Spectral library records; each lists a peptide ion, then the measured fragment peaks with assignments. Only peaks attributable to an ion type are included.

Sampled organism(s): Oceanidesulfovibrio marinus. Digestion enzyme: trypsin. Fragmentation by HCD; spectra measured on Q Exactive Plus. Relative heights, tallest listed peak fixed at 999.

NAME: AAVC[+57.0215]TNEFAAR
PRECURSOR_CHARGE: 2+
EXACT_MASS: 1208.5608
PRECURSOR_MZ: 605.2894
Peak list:
115.087 = 339 <a2+>
133.043 = 382 <imm(C(cam))>
143.081 = 544 <b2+>
158.092 = 135 <y1-NH3+>
175.119 = 684 <y1+>
229.129 = 103 <y2-NH3+>
234.090 = 92 <int. C[+57.0215]T-CO>
242.150 = 329 <b3+>
246.156 = 204 <y2+>
260.106 = 201 <int. VC[+57.0215]>
262.085 = 87 <int. C[+57.0215]T>
317.193 = 786 <y3+>
464.261 = 325 <y4+>
484.716 = 148 <y8++>
593.304 = 174 <y5+>
707.347 = 433 <y6+>
808.394 = 873 <y7+>
968.425 = 999 <y8+>
1067.494 = 168 <y9+>
ID confidence: very strong, 99%

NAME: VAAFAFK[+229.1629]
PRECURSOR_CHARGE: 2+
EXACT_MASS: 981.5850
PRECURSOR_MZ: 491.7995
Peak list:
120.081 = 652 <imm(F)>
143.118 = 304 <a2+>
171.113 = 869 <b2+>
191.118 = 512 <int. AF-CO>
219.113 = 389 <int. AF>
230.170 = 315 <cleaved tag>
242.150 = 580 <b3+>
290.149 = 262 <int. AAF>
361.186 = 105 <int. AAFA>
361.224 = 73 <a4+>
376.275 = 703 <y1+>
389.218 = 58 <b4+>
523.344 = 999 <y2+>
594.381 = 845 <y3+>
741.449 = 285 <y4+>
812.486 = 175 <y5+>
ID confidence: very strong, 98%